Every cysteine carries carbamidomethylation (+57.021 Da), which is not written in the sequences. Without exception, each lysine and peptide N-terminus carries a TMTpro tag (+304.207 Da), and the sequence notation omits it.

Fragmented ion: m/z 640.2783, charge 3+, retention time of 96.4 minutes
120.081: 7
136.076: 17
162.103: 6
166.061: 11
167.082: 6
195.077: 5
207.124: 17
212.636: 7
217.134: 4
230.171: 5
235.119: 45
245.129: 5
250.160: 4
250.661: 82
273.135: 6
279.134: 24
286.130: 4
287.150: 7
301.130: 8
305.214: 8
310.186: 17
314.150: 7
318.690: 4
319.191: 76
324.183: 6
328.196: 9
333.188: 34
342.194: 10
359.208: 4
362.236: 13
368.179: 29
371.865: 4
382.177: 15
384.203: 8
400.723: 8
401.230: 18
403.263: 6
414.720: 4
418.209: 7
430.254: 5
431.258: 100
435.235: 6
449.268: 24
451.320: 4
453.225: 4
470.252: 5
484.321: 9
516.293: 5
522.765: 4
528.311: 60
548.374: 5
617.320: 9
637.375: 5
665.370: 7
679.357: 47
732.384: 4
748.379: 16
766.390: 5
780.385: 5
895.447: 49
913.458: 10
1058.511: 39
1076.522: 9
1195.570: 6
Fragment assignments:
m/z 279.134: y(2)
m/z 435.235: y(3)
m/z 679.357: y(5)
m/z 362.236: b(1)
m/z 382.177: b(4)(2+)
m/z 418.209: y(3)-NH3
m/z 748.379: y(6)-H3PO4
m/z 895.447: y(7)-H3PO4
m/z 1058.511: y(8)-H3PO4
m/z 1195.570: y(9)-H3PO4
m/z 431.258: b(2)-H3PO4
m/z 528.311: b(3)-H3PO4
m/z 665.370: b(4)-H3PO4
m/z 333.188: b(4)-H3PO4(2+)
m/z 414.720: b(5)-H3PO4(2+)
m/z 207.124: PH-CO internal
m/z 217.134: PF-CO internal
m/z 235.119: PH internal
m/z 245.129: PF internal
m/z 273.135: HY-CO internal
m/z 301.130: HY internal
m/z 401.230: PFR internal
m/z 120.081: F immonium
m/z 136.076: Y immonium
m/z 305.214: tag ion
First choice: GS(+79.97)PHYFS(+79.97)PFRPY
Estimated probability: 99%
Modified residues: phosphorylation on S2 and phosphorylation on S7
Elemental formula: C79[13C]7H118N18[15N]2O26P2
Calculated mass: 1917.8177 Da
Matched intensity: 56%
Bonds covered: 5 of 11
Species: Mus musculus
Order taken from the database: S2-H4, Y5-S7, P8-F9, P11-Y12

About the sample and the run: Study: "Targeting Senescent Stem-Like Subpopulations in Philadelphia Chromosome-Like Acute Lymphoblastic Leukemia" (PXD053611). The sample was sourced from Mus musculus. Recorded for this sample: run type: fraction series; material: leukemia cells from xenograft; health: CRLF2-rearranged Ph-like B-cell acute lymphoblastic leukemia; treatment: ruxolitinib in vivo; extract: TiO2 phosphopeptide enrichment; mixed channels: ruxolitinib 0, 3, 7, 28, 56 days in two xenograft models; fraction: 8. Proteins were cut into peptides with trypsin. The instrument was Q Exactive HF, and the fragmentation method was HCD.